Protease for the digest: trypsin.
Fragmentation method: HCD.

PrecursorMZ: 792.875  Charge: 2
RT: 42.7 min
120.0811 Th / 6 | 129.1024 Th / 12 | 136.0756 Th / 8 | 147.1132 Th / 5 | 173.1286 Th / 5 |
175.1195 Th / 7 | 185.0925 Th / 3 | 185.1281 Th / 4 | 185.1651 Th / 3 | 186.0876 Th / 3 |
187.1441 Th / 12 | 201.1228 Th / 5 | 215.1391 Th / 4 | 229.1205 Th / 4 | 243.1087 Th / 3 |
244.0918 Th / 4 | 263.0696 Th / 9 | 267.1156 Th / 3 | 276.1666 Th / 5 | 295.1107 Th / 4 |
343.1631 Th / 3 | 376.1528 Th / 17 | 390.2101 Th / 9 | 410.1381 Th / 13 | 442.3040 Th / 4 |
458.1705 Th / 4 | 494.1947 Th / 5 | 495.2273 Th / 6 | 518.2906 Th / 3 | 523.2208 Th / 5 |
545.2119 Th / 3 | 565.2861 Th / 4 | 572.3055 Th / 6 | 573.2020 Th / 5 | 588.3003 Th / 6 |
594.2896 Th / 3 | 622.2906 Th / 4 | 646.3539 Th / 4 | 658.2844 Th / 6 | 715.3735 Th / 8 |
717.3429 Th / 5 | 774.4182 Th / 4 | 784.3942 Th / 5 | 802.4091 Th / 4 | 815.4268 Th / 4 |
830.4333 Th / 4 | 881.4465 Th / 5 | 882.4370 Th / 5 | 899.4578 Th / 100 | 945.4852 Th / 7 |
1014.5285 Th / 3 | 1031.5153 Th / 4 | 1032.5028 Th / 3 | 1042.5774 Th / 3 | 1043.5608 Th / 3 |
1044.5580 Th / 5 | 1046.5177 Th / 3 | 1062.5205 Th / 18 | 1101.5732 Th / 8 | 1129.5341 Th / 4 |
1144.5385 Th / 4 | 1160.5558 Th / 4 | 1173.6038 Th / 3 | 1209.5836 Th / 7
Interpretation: IDM(ox)FYPSPLDNTR
Confidence: 99%
Could also be: nothing close
PTMs: oxidation on M3; Formula: C70H105N17O23S; Calculated mass: 1583.7290 Da; Share of listed intensity explained: 61%; Cleavages seen: 9 of 12; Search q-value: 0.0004; Residues whose order the peaks leave open: I1-D2, P8-D10
Fragment assignments: [(120.0811, "imm F"), (136.0756, "imm Y"), (175.1195, "y1"), (185.0925, "PS internal"), (201.1228, "a2"), (229.1205, "b2"), (263.0696, "DM(ox) internal"), (267.1156, "M(ox)F-CO internal"), (276.1666, "y2"), (295.1107, "M(ox)F internal"), (343.1631, "LDN internal"), (376.1528, "b3"), (390.2101, "y3"), (410.1381, "DM(ox)F internal"), (495.2273, "a4"), (523.2208, "b4"), (573.2020, "DM(ox)FY internal"), (622.2906, "b5-CH4SO"), (715.3735, "y6"), (784.3942, "y7-H2O"), (802.4091, "y7"), (881.4465, "y8-H2O"), (882.4370, "y8-NH3"), (899.4578, "y8"), (1062.5205, "y9"), (1209.5836, "y10")]